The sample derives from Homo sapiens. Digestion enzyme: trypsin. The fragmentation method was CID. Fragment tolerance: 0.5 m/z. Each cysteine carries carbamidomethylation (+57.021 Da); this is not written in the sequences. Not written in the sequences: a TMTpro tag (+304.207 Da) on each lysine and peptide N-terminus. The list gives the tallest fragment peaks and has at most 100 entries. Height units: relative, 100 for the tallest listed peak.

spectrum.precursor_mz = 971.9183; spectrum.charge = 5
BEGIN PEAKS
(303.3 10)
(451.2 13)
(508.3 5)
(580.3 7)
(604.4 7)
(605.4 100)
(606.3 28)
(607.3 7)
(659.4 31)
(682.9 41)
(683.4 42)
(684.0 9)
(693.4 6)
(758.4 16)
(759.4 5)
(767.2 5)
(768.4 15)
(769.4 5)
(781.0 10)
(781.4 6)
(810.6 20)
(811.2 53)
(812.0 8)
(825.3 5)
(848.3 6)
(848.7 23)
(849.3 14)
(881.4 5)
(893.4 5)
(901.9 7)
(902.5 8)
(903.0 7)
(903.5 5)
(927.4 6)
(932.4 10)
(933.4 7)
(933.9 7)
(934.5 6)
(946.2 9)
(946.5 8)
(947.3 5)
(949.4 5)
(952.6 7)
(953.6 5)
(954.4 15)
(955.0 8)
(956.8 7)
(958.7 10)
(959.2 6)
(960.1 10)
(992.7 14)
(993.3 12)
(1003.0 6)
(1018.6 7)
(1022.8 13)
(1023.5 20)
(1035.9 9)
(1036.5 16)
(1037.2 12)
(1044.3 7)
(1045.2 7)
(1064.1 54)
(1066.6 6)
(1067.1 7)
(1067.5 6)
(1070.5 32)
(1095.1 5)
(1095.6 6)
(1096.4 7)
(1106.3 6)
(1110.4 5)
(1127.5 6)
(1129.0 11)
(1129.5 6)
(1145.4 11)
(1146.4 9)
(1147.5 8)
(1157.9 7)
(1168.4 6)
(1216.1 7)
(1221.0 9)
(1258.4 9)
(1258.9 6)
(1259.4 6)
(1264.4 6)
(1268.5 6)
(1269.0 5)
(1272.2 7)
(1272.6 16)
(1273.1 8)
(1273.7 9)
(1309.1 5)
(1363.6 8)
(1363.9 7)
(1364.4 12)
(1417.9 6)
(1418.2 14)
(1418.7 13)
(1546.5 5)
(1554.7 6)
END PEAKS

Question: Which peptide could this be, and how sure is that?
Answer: KNPFGLVPVLENSQGQLIYESAITCEYLDEAYPGK (confidence 0.98)

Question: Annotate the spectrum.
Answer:
451.2 y1
508.3 y2
605.4 y3
303.3 y3(2+)
768.4 y4
1095.6 b4
683.4 b7(2+)
781.0 b9(2+)
1272.6 b18(2+)
1418.7 b20(2+)
606.3 y3+i
769.4 y4+i

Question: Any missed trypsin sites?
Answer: Missed cleavages: 1; C-terminal to K1.